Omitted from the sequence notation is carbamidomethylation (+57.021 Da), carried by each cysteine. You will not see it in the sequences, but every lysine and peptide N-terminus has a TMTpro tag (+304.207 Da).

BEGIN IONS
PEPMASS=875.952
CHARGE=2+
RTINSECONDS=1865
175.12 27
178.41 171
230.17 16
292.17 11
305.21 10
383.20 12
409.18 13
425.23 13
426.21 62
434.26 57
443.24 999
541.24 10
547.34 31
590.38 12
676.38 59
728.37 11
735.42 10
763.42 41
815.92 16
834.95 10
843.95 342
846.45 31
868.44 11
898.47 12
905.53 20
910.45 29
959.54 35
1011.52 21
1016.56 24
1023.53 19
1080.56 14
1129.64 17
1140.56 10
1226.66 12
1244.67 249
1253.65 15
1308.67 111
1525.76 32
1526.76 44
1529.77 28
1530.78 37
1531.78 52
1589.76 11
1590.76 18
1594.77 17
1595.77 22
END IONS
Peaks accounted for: 175.12 is y1, 305.21 is cleaved tag, 425.23 is y4-H2O, 426.21 is y4-NH3, 434.26 is b1, 443.24 is y4, 541.24 is y5-NH3, 547.34 is b2, 676.38 is b3, 728.37 is y7, 735.42 is a4, 763.42 is b4, 843.95 is precursor-CH4SO(2+), 846.45 is b5-CH4SO, 910.45 is b5, 959.54 is b6-CH4SO, 1011.52 is y10-CH4SO, 1016.56 is b7-CH4SO, 1023.53 is b6, 1080.56 is b7, 1129.64 is b8-CH4SO, 1140.56 is y11-CH4SO, 1244.67 is b9-CH4SO, 1253.65 is y12-CH4SO, 1308.67 is b9
Call: ELESM(+15.99)IGIDPGNR
ID confidence: high, 99%
Mods: oxidation on M5
Formula: C67[13C]7H124N18[15N]2O26S
Explained intensity: 80%
From protein: D-glutamate cyclase, mitochondrial (DGLUCY, Q7Z3D6)
Protein positions: 297-309
Precursor neutral mass: 1749.889 Da
Residues the ladder does not order: I8-D9, P10-N12

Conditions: Origin (species): Homo sapiens. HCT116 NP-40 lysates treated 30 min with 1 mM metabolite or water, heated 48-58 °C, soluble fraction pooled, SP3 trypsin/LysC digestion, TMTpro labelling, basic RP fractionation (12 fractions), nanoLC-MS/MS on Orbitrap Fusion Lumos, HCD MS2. Experimental condition: strain: HCT116; material: cell lysate; extract: soluble fraction after 48-58 °C heat gradient; multiplexed treatments: water control, O-acetyl-ADP-ribose, ADP-ribose, nicotinamide, NAD, AMP (1 mM each). Cleavage enzyme: trypsin. MS2 spectra: HCD, acquired on Orbitrap Fusion Lumos.